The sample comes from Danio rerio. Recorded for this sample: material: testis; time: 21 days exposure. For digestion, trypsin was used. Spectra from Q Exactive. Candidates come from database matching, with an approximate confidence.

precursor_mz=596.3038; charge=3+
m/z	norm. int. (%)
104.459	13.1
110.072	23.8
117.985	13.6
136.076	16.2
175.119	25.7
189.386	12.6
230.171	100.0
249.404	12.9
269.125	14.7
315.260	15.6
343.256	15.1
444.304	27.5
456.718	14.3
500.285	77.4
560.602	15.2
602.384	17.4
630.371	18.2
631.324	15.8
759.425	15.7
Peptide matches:
1. (tmt)-ITWEGPNEMPVER (99%)
Formula: C76[13C]4H124N19[15N]O24S
Theoretical neutral mass: 1785.8923 Da
Error: -1.5 ppm
Intensity explained: 74%
Cleavages seen: 7 of 12
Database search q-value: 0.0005
From protein: Serotransferrin (tfa, B8JL43)
Protein's organism: Danio rerio
Neutral mass: 1785.890 Da
Assigned peaks: y1 at 175.119 | y4 at 500.285 | y5 at 631.324 | b1 at 343.256 | b2 at 444.304 | b3 at 630.371 | b4 at 759.425 | a1 at 315.260 | a3 at 602.384 | internal GPN at 269.125 | tag ion at 230.171